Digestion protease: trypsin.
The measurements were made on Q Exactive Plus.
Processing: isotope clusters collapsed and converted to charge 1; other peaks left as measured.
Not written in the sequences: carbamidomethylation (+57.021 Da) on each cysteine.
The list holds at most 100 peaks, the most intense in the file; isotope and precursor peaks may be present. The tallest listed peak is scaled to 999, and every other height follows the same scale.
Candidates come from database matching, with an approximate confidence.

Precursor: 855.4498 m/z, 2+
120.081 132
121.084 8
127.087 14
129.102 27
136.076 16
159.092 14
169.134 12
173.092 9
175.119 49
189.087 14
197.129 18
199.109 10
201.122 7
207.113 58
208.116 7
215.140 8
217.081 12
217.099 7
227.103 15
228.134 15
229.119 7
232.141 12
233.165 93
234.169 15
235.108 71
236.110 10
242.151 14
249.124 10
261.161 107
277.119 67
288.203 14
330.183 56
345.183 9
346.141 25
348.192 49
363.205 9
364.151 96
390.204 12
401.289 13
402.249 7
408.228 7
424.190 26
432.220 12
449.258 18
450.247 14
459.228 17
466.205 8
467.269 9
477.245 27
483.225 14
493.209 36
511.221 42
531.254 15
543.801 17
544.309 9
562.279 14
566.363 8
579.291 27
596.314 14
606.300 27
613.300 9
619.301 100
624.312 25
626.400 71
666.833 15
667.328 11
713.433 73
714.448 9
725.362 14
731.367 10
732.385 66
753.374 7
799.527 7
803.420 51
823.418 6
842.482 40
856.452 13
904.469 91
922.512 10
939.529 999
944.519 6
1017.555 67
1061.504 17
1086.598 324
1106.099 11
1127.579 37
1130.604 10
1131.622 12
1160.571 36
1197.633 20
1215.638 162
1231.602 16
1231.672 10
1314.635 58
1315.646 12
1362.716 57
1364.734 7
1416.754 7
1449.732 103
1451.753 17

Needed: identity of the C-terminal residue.
Arginine, written R.

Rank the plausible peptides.
LFSFEFPESPGALLR (prob. 99%)

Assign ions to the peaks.
| m/z | ion |
|---|---|
| 120.081 | immonium F |
| 121.084 | immonium F M+1 |
| 175.119 | y_1+ |
| 189.087 | int ES-CO |
| 199.109 | int PE-CO |
| 207.113 | int FS-CO |
| 208.116 | int FS-CO M+1 |
| 217.081 | int ES |
| 217.099 | int FS-H2O |
| 227.103 | int PE |
| 233.165 | a_2+ |
| 234.169 | a_2+ M+1 |
| 235.108 | int FS |
| 236.110 | int FS M+1 |
| 242.151 | int GAL |
| 249.124 | int FE-CO |
| 261.161 | b_2+ |
| 277.119 | int FE |
| 288.203 | y_2+ |
| 330.183 | b_3-H2O+ |
| 346.141 | int SFE-H2O |
| 348.192 | b_3+ |
| 364.151 | int SFE |
| 401.289 | y_3+ |
| 424.190 | int FEF |
| 477.245 | b_4-H2O+ |
| 511.221 | int FSFE |
| 543.801 | y_10++ |
| 596.314 | a_5+ |
| 606.300 | b_5-H2O+ |
| 624.312 | b_5+ |
| 626.400 | y_6+ |
| 713.433 | y_7+ |
| 842.482 | y_8+ |
| 922.512 | y_9-NH3+ |
| 939.529 | y_9+ |
| 1086.598 | y_10+ |
| 1197.633 | y_11-H2O+ |
| 1215.638 | y_11+ |
| 1362.716 | y_12+ |
| 1449.732 | y_13+ |

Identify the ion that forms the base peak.
m/z 939.529 represents y_9+, namely the last 9 residues (PESPGALLR), charge 1+.